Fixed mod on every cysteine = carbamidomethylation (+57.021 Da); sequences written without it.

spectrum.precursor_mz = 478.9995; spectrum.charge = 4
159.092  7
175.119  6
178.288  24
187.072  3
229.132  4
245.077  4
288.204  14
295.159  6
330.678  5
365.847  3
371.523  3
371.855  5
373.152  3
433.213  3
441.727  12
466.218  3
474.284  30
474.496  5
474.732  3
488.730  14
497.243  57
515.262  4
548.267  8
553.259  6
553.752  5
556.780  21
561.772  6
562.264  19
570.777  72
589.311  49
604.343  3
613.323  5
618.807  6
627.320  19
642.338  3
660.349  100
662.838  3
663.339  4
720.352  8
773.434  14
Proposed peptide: DEKHQINQFLADWLR
How sure: 99%
Other candidates: none close
PTMs: none
Share of listed intensity explained: 81%
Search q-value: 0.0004
Taxon: Escherichia coli
Order not shown by the fragments: D1-E2, K3-N7
Ion assignments:
- 175.119: y1
- 288.204: y2
- 474.284: y3
- 589.311: y4
- 295.159: y4^2
- 660.349: y5
- 330.678: y5^2
- 773.434: y6
- 245.077: b2
- 433.213: b7^2
- 497.243: b8^2
- 570.777: b9^2
- 627.320: b10^2
- 662.838: b11^2
- 720.352: b12^2
- 229.132: y3-NH3^2
- 642.338: y5-H2O
- 488.730: b8-NH3^2
- 561.772: b9-H2O^2
- 562.264: b9-NH3^2
- 618.807: b10-NH3^2
- 474.496: precursor-H2O^4
- 187.072: int. AD
- 373.152: int. ADW
- 159.092: immonium W
- 663.339: b11^2 13C

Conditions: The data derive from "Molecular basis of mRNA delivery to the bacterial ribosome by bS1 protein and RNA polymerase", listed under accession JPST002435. The analysed material came from Escherichia coli. Recorded for this sample: fraction: peptide SEC fraction 11. Protease for the digest: trypsin. Acquisition details: instrument Orbitrap Fusion Lumos, fragmentation HCD.